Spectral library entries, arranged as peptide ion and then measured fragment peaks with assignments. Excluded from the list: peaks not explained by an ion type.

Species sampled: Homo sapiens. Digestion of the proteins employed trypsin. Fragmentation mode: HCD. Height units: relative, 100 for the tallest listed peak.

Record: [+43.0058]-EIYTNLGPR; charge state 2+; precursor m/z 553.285
(145.0608 12.2) (a1) | (173.0555 52.3) (b1) | (175.1194 6.6) (y1) | (286.1415 5.3) (b2) | (329.1930 12.2) (y3) | (442.2791 7.4) (y4) | (556.3201 30.8) (y5) | (657.3688 63.0) (y6) | (820.4293 100.0) (y7) | (933.5163 29.7) (y8) |
(934.5197 30.6) (y8 13C)
Confidence: very strong